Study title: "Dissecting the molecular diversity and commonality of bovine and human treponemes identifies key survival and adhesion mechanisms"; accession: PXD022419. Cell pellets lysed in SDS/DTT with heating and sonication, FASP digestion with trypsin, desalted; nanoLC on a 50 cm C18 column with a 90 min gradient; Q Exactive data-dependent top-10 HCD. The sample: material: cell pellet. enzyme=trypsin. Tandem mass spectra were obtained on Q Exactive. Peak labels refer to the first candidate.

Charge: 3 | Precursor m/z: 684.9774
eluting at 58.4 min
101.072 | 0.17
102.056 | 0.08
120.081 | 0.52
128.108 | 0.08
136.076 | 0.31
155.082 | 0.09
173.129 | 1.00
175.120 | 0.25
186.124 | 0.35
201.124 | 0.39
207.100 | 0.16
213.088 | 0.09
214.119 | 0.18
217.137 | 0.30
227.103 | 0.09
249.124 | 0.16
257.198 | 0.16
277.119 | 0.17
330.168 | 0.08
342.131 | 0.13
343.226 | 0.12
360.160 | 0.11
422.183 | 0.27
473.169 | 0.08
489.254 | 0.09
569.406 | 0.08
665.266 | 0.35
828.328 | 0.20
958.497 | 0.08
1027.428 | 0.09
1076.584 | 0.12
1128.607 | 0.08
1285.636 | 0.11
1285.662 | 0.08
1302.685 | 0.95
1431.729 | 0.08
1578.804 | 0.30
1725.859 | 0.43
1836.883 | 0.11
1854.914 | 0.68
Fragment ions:
175.120  y1
422.183  y3
665.266  y6
828.328  y7
1027.428  y9
214.119  b2
186.124  a2
342.131  internal PDE
473.169  internal PDEM
101.072  imm(Q)
102.056  imm(E)
136.076  imm(Y)
ID: NVINPDEMIAQYGADSC(cam)R
Estimated confidence: 90%
Mass error: +3.1 ppm | Cleavages seen: 6 of 17 | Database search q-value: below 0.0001 | Precursor neutral mass: 2051.910 Da | Order not fixed by the main ion series: N1-V2, I3-I9, A10-Q11, G13-D15, S16-C17
Likely also present: TVEFFEPETPREFTIGR (3+), giving b2 201.124, b3 330.168, y9 1076.584, y11 1302.685, y12 1431.729, y13 1578.804, y14 1725.859, y15 1854.914